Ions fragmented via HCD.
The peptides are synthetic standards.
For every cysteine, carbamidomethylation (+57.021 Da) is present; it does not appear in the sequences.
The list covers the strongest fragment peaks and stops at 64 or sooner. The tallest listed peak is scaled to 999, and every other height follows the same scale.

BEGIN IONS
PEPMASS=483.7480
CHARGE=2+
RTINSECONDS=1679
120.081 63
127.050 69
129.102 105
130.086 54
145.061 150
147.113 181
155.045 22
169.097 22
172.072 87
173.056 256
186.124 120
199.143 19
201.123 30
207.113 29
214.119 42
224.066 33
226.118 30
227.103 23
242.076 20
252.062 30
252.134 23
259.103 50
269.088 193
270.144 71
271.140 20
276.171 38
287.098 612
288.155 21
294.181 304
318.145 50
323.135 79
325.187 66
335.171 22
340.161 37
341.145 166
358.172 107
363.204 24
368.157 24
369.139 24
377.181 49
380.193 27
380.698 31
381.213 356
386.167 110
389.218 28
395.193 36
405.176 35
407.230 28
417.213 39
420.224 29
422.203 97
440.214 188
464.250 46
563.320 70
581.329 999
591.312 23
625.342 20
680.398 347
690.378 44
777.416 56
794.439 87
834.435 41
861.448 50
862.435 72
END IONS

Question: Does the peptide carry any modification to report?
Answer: Modifications to report: none.

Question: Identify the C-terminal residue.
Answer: K, lysine.

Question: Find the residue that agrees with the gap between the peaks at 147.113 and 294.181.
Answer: Spacing 147.068 -> phenylalanine (F), residue mass 147.068.

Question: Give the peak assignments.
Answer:
120.081  Imm-F
129.102  y_1-H2O+
130.086  y_1-NH3+
145.061  a_2+
147.113  y_1+
155.045  b_2-H2O+
172.072  internal-GN
173.056  b_2+
186.124  internal-NV-CO
199.143  internal-VV
201.123  internal-VT
214.119  internal-NV
259.103  a_3+
269.088  b_3-H2O+
270.144  internal-VTS-H2O
271.140  internal-GNV
276.171  y_2-H2O+
287.098  b_3+
288.155  internal-VTS
294.181  y_2+
358.172  a_4+
363.204  y_3-H2O+
368.157  b_4-H2O+
369.139  b_4-NH3+
381.213  y_3+
386.167  b_4+
464.250  y_4-H2O+
563.320  y_5-H2O+
581.329  y_5+
680.398  y_6+
777.416  y_7-NH3+
794.439  y_7+
834.435  y_8-NH3+

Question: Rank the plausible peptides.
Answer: DGNVVTSFK
ID confidence: very strong, 99%

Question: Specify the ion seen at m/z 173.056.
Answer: For m/z 173.056, the assignment is b_2+: the first 2 residues (DG), charge 1+.

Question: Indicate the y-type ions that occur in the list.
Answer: y1, y2, y3, y5, y6 and y7.

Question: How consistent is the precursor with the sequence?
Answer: Using the theoretical m/z of 483.7482, one obtains an error of -0.4 ppm.

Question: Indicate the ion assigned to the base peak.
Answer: The m/z 581.329 peak is y_5+, meaning the last 5 residues (VTSFK), charge 1+.